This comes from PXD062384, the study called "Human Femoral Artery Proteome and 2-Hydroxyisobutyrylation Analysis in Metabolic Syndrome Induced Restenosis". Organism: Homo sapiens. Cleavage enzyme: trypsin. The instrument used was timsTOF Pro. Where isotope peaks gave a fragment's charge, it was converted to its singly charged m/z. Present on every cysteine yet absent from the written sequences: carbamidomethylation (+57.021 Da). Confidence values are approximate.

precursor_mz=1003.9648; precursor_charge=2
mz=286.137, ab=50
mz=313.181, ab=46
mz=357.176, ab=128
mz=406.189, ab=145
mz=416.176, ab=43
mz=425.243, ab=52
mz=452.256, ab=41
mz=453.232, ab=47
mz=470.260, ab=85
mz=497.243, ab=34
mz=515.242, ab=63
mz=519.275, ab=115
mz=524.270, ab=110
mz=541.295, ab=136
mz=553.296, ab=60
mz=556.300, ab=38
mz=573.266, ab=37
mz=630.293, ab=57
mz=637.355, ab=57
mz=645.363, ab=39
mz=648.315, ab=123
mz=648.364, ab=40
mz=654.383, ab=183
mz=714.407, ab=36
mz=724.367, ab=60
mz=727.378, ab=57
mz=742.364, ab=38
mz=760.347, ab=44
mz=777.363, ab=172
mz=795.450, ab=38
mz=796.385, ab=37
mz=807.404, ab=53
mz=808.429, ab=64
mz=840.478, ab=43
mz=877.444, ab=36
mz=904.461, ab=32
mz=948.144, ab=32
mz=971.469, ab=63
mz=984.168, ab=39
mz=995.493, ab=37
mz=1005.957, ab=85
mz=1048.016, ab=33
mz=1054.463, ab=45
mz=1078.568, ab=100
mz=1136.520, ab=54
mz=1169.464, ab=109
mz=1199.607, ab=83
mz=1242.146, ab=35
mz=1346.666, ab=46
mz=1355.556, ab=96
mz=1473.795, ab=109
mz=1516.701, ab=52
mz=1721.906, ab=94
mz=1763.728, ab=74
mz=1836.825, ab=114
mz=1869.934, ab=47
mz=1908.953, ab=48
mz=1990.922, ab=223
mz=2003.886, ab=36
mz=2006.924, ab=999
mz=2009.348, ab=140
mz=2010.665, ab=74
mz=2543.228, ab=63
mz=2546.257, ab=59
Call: VAGTGEGGLEEMVEELN[Deamidated]SGK
Estimated probability: 0.70
Other contenders: none
Assigned peaks:
y4	406.189
b6-H2O	497.243
b6	515.242
y5	519.275
y6	648.315
b9-H2O	724.367
b9	742.364
y7-NH3	760.347
y7	777.363
y10	1136.520
y18	1836.825